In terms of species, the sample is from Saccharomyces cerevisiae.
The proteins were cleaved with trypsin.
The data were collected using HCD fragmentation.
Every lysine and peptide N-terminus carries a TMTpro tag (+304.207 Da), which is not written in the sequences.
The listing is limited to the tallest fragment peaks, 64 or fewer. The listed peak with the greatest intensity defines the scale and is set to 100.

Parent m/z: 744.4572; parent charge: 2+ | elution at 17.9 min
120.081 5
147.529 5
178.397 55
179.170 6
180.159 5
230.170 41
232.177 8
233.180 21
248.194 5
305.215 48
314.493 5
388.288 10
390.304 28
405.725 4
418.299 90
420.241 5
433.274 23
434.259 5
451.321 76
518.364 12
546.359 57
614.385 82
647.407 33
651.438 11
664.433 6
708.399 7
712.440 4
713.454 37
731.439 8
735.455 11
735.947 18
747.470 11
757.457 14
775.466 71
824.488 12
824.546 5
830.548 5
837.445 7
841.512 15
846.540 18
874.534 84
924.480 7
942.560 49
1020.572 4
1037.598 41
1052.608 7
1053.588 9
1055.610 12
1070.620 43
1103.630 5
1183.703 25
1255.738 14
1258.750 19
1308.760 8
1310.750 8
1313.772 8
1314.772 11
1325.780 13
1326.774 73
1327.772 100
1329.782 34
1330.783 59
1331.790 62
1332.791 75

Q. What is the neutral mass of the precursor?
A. 1486.900 Da, calculated as (m/z − 1.00728) × 2.

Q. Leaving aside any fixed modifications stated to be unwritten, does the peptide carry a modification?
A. None.

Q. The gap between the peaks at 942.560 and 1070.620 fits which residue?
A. A gap of 128.060 fits glutamine (Q), residue mass 128.059.

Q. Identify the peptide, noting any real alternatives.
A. LQTQVYK, confident

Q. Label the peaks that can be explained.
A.
mz,ion
305.22,intact tag
390.30,a1
418.30,b1
451.32,y1
518.36,a2
546.36,b2
614.39,y2
647.41,b3
713.45,y3
735.46,p-H2O 2+
735.95,p-NH3 2+
747.47,a4
757.46,b4-H2O
775.47,b4
824.49,y4-NH3
841.51,y4
846.54,a5
874.53,b5
942.56,y5
1020.57,b6-NH3
1037.60,b6
1052.61,y6-H2O
1053.59,y6-NH3
1070.62,y6

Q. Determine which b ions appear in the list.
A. b1, b2, b3, b4, b5 and b6.

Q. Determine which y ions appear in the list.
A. y1, y2, y3, y4, y5 and y6.

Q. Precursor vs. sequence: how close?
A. The m/z calculates to 744.4575, so the error is -0.4 ppm.